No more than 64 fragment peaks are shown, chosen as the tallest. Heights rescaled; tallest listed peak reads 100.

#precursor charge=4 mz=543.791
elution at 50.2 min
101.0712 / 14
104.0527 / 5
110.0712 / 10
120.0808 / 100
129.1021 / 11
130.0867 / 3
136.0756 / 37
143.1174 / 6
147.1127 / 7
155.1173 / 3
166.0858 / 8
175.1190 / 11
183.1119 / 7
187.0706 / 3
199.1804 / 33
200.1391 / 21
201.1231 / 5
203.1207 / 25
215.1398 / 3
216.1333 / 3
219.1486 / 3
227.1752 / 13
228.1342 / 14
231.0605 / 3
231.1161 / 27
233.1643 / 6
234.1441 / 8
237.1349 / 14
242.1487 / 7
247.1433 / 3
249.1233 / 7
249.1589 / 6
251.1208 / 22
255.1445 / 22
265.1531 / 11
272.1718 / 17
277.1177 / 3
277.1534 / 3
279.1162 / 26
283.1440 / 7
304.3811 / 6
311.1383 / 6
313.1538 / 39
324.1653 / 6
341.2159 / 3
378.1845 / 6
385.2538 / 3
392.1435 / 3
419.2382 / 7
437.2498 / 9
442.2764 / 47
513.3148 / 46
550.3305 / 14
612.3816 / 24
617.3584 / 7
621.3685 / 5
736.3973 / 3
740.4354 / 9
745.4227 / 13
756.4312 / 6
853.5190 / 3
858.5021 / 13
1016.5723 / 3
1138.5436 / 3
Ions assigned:
- 175.1190: y1+ +R
- 272.1718: y2+ +P
- 385.2538: y3+ +L
- 442.2764: y4+ +G
- 513.3148: y5+ +A
- 612.3816: y6+ +V
- 740.4354: y7+ +Q
- 853.5190: y8+ +L
- 1016.5723: y9+ +Y
- 237.1349: b2+ +VH
- 324.1653: b3+ +S
- 437.2498: b4+ +L
- 550.3305: b5+ +L
- 621.3685: b6+ +A
- 736.3973: b7+ +D
- 255.1445: y2-NH3+
- 419.2382: b4-H2O+
- 1138.5436: b11-H2O+
- 183.1119: internal-SL-H2O
- 187.0706: internal-AD
- 199.1804: internal-LL-CO
- 200.1391: internal-QV-CO
- 201.1231: internal-SL
- 227.1752: internal-LL
- 228.1342: internal-QV
- 231.0605: internal-DD
- 242.1487: internal-LQ
- 249.1233: internal-TF
- 249.1589: internal-YL-CO
- 277.1534: internal-YL
- 283.1440: internal-FY-CO
- 311.1383: internal-FY
- 341.2159: internal-LQV
- 101.0712: imm Q
- 110.0712: imm H
- 120.0808: imm F
- 136.0756: imm Y
Candidates:
  VHSLLADDGTFYLQVAGLPR | near certain, 99%
Elemental formula: C99H154N26O29
From protein: sphingolipid C(9)-methyltransferase (PCOR1329_LOCUS10257, A0ABN9QDN5)

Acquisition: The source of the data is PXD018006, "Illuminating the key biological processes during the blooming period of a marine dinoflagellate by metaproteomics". The analysed material came from Prorocentrum donghaiense. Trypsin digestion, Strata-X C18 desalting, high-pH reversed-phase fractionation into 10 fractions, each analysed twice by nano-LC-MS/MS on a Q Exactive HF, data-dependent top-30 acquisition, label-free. Conditions of this sample: material: cells (field phytoplankton); setting: coastal sea, dinoflagellate bloom area; extract: tryptic peptides, high-pH reversed-phase fraction. Digestion was done with trypsin. Note that the data were acquired on Q Exactive HF with HCD fragmentation.